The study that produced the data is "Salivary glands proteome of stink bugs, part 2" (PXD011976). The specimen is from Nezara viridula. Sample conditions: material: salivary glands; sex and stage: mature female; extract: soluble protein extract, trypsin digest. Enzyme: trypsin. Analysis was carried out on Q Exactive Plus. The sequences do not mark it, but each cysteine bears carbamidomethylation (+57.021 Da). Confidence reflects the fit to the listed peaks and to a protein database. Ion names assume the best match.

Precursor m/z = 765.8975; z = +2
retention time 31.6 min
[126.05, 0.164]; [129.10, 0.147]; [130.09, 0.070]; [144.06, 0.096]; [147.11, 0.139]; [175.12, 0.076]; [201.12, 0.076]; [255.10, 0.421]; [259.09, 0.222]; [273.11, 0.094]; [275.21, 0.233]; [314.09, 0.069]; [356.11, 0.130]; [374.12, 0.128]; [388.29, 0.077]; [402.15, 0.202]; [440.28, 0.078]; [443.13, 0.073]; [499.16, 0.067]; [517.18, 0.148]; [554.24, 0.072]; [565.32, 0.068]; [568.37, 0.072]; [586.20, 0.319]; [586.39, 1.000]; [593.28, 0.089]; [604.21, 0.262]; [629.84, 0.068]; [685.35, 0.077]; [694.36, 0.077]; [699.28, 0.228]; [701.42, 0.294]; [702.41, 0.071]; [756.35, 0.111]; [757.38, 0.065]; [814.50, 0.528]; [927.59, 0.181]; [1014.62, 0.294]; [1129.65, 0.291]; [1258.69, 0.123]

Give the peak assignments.
- y1-H2O, 129.10
- y1-NH3, 130.09
- b1, 144.06
- y1, 147.11
- internal-SI, 201.12
- b2-H2O, 255.10
- internal-EE, 259.09
- b2, 273.11
- y2, 275.21
- internal-EED-H2O, 356.11
- internal-EED, 374.12
- y3, 388.29
- b3, 402.15
- b4-H2O, 499.16
- b4, 517.18
- y10^2, 565.32
- b5-H2O, 586.20
- y5, 586.39
- b5, 604.21
- y11^2, 629.84
- y12^2, 694.36
- b6-H2O, 699.28
- y6, 701.42
- parent-NH3^2, 757.38
- y7, 814.50
- y8, 927.59
- y9, 1014.62
- y10, 1129.65
- y11, 1258.69

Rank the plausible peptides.
[+42.0106]-TEEDSILDPTIKK, 99%

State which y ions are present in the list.
y1, y2, y3, y5, y6, y7, y8, y9, y10, y11 and y12.

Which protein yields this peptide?
Eukaryotic translation initiation factor 2 subunit 2 (NEZAVI_LOCUS1856, A0A9P0E4G5), residues 2 to 14; it is shared, with other genes numbering 1.

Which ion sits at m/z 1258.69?
The peak at m/z 1258.69 comes from y11, that is, the last 11 residues (EDSILDPTIKK), charge 1+.